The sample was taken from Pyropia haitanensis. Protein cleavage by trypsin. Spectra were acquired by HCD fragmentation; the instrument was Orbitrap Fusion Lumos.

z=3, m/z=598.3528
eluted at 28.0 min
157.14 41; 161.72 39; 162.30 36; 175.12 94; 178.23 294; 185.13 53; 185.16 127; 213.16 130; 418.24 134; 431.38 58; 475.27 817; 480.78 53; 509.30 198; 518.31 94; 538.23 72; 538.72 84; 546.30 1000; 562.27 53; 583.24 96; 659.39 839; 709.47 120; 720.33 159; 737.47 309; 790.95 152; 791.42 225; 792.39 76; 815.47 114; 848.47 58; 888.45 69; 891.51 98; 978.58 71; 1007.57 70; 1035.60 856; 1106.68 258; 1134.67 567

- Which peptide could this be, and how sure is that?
  1) VILRPSAPGSGVIAGGSVR [99%]

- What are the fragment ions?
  [(546.30, "y6+"), (1035.60, "b11+"), (659.39, "y7+"), (475.27, "y5+"), (1134.67, "b12+"), (737.47, "b7+"), (1106.68, "a12+"), (509.30, "b11-H2O++"), (790.95, "y17++"), (418.24, "y4+"), (213.16, "b2+"), (185.16, "a2+"), (709.47, "a7+"), (815.47, "y9+"), (518.31, "b11++"), (175.12, "y1+"), (978.58, "b10+"), (185.13, "int IA"), (480.78, "b10-H2O++"), (157.14, "int IA-CO")]

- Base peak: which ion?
  Ion y6+ is the peak at m/z 546.30: the last 6 residues (AGGSVR), charge 1+.